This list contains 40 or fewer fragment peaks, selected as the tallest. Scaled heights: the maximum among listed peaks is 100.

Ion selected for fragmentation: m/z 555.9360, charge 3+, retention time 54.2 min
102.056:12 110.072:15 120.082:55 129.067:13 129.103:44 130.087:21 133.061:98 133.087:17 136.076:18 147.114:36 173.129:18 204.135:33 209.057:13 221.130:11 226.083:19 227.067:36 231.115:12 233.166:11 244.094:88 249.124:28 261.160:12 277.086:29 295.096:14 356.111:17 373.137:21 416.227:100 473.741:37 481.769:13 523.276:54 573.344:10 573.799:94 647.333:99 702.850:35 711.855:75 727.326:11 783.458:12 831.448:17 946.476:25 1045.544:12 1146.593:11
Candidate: DQEFTVDTRGAGGQGK, very high, 99%
Modified residues: none | Precursor mass error: +6.4 ppm | Bond coverage: 8 of 15 | Protein match: Filamin-B (FLNB, O75369) | Protein positions: 961-976 | Organism: Homo sapiens | Neutral mass: 1664.786 Da
Annotated peaks: 102.056 Imm-E, 120.082 Imm-F, 129.067 int GA, 129.103 y1-H2O, 130.087 y1-NH3, 147.114 y1, 204.135 y2, 221.130 int FT-CO, 226.083 b2-H2O, 227.067 b2-NH3, 231.115 int FT-H2O, 244.094 b2, 249.124 int FT, 356.111 b3-NH3, 373.137 b3, 416.227 y9^2+, 473.741 y10^2+, 523.276 y11^2+, 573.799 y12^2+, 647.333 y13^2+, 702.850 y14-H2O^2+, 711.855 y14^2+, 831.448 y9, 946.476 y10, 1045.544 y11, 1146.593 y12

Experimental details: Sample source (organism): Homo sapiens. Sample conditions: method: Q Exactive, LC-MS/MS. The protease used was trypsin. Fragmentation used: HCD.